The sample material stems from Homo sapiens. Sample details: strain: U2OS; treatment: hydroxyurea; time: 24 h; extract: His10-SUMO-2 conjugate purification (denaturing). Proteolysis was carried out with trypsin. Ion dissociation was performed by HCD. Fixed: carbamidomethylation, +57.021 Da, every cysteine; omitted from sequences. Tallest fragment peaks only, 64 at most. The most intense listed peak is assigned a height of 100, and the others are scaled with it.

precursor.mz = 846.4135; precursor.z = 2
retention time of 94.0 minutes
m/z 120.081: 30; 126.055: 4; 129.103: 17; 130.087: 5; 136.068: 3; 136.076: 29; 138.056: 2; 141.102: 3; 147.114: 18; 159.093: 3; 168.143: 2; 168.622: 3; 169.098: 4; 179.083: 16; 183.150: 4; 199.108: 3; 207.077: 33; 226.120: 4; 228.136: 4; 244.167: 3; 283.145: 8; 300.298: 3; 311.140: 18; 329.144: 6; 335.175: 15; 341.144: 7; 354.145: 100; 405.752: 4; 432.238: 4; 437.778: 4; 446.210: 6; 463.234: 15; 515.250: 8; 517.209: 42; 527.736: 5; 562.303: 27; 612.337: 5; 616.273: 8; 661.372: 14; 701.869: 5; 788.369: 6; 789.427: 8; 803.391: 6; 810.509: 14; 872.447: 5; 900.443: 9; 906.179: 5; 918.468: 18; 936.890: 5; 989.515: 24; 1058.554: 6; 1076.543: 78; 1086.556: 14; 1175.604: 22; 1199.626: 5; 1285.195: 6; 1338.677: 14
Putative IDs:
1. (carb)-YFYVSAEQVVQGMK (prob. 99%)
Mods: carbamylation on the N-terminus; Chemical formula: C77H114N18O23S; Monoisotopic mass: 1690.8025 Da; Explained intensity: 78%; From protein: Thioredoxin domain-containing protein 12 (TXNDC12, O95881); Protein positions: 139-152; Observed mass: 1690.812 Da; Order not shown by the fragments: G12-M13
Peak identities:
147.114 → y1+ +K
335.175 → y3+ +GM
463.234 → y4+ +Q
562.303 → y5+ +V
661.372 → y6+ +V
789.427 → y7+ +Q
918.468 → y8+ +E
989.515 → y9+ +A
1076.543 → y10+ +S
1175.604 → y11+ +V
1338.677 → y12+ +Y
207.077 → b1+ +(carb)-Y
354.145 → b2+ +F
517.209 → b3+ +Y
616.273 → b4+ +V
129.103 → y1-H2O+
130.087 → y1-NH3+
446.210 → y4-NH3+
179.083 → a1+
228.136 → internal QV
283.145 → internal FY-CO
311.140 → internal FY
329.144 → internal AEQ
120.081 → imm(F)
136.076 → imm(Y)